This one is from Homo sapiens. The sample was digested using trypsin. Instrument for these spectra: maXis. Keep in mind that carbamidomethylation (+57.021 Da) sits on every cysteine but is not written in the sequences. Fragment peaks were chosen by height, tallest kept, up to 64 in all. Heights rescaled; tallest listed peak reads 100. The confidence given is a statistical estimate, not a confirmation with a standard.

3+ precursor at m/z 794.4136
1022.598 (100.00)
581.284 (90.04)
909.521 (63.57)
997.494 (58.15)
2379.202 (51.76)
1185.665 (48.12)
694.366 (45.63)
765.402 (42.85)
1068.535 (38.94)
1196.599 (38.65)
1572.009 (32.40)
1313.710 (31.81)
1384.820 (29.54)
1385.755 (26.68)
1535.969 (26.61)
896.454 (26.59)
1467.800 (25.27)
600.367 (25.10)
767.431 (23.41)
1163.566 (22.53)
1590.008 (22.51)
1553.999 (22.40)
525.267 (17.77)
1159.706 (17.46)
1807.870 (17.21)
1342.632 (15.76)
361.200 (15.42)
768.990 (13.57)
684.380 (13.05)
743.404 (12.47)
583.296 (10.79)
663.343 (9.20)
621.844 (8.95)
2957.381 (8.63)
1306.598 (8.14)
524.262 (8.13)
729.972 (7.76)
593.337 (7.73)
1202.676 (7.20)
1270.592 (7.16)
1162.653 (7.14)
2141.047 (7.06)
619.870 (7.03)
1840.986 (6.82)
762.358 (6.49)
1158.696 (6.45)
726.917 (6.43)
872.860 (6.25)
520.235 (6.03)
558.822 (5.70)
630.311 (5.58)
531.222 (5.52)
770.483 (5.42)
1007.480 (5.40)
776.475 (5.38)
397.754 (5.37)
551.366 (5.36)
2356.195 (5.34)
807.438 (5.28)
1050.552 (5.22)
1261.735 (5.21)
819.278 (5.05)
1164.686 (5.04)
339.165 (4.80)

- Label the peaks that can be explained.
  y2 361.200 | b8^2 397.754 | y3 524.262 | y4 581.284 | b11^2 593.337 | b13-NH3^2 684.380 | y5 694.366 | b14^2 743.404 | y6 765.402 | b8-H2O 776.475 | y7 896.454 | b9 909.521 | y8 997.494 | b10 1022.598 | y9 1068.535 | b11 1185.665 | y10 1196.599 | b12 1313.710 | y11-NH3 1342.632 | b14-H2O 1467.800 | b18-NH3 1840.986

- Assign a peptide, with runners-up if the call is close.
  {"AAARPLLTDLYQATMALGYWR": "90%"}

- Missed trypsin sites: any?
  No missed cleavages.

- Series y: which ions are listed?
  y2, y3, y4, y5, y6, y7, y8, y9 and y10.

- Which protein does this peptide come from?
  Nicotinate phosphoribosyltransferase (NAPRT, Q6XQN6), residues 11 to 31.

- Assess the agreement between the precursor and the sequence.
  m/z calculated: 794.4193. Resulting error: -7.2 ppm.